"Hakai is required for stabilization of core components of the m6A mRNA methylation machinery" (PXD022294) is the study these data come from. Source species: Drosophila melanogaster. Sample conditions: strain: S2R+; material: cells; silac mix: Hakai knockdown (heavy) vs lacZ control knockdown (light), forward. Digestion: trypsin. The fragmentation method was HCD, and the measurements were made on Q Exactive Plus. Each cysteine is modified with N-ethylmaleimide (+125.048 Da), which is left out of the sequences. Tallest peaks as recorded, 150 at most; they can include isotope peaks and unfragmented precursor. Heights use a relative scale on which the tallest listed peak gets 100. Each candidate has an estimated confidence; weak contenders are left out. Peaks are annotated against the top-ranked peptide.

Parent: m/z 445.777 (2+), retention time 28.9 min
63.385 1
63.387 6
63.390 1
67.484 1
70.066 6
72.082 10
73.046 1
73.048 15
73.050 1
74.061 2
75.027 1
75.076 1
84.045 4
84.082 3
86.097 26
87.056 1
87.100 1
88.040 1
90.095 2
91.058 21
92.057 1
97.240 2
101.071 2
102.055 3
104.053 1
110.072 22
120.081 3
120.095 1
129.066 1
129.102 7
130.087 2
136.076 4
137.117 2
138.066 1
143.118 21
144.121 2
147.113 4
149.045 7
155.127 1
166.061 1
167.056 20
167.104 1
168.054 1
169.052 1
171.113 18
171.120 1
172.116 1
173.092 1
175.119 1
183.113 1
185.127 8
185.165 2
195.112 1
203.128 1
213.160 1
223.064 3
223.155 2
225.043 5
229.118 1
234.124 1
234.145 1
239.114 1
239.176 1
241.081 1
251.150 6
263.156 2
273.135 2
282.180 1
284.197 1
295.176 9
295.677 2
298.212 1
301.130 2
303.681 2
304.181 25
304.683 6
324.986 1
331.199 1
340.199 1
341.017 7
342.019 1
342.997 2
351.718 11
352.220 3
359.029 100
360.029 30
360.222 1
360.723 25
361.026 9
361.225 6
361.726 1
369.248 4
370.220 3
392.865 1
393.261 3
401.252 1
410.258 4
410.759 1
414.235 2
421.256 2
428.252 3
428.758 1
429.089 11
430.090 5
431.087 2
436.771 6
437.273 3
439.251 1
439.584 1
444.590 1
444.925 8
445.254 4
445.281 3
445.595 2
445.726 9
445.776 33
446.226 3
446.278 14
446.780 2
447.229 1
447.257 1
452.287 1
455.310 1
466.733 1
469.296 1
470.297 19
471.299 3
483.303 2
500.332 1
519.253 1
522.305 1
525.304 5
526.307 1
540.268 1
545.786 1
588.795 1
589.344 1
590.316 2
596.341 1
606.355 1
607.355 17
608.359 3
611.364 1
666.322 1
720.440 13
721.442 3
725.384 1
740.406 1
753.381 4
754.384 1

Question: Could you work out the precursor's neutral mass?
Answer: Computed: 889.539 Da. Method: (m/z − 1.00728) × 2.

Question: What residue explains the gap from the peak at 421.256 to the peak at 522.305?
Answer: The gap comes to 101.049. The residue that fits is threonine (T), residue mass 101.048.

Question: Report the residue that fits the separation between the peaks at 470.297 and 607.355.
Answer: The peaks are 137.058 apart, matching histidine (H) with residue mass 137.059.

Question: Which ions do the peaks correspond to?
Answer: 445.776 = precursor²⁺; 86.097 = immonium L/I; 304.181 = y(5)²⁺; 360.723 = y(6)²⁺; 110.072 = immonium H; 143.118 = a(2); 470.297 = y(4); 171.113 = b(2); 607.355 = y(5); 446.278 = precursor²⁺ 13C; 720.440 = y(6); 351.718 = y(6)-H2O²⁺; 72.082 = immonium V; 295.176 = y(5)-H2O²⁺; 185.127 = y(1); 251.150 = LH internal; 361.225 = y(6)²⁺ 13C; 436.771 = precursor-H2O²⁺; 304.683 = y(5)²⁺ 13C; 410.258 = y(7)²⁺; 369.248 = y(3); 721.442 = y(6) 13C; 471.299 = y(4) 13C; 352.220 = y(6)-H2O²⁺ 13C; 608.359 = y(5) 13C; 393.261 = a(4); 437.273 = precursor-H2O²⁺ 13C; 421.256 = b(4); 446.780 = precursor²⁺ 13C2; 295.677 = y(5)-H2O²⁺ 13C; 74.061 = immonium T; 223.155 = LH-CO internal; 144.121 = a(2) 13C; 185.165 = VL-CO internal; 172.116 = b(2) 13C; 589.344 = y(5)-H2O; 284.197 = b(3); 239.114 = HT internal; 87.100 = immonium L/I 13C; 410.759 = y(7)²⁺ 13C; 401.252 = y(7)-H2O²⁺; 361.726 = y(6)²⁺ 13C2; 522.305 = b(5); 298.212 = y(2); 452.287 = y(4)-H2O; 173.092 = TA internal; 213.160 = VL internal

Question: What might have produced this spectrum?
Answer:
1) AVLHTALR[Label:13C(6)15N(4)] (high)

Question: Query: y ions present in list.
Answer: y1, y2, y3, y4, y5, y6 and y7.

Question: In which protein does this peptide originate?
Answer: Glucose-6-phosphate isomerase (Pgi, P52029), residues 102 to 109.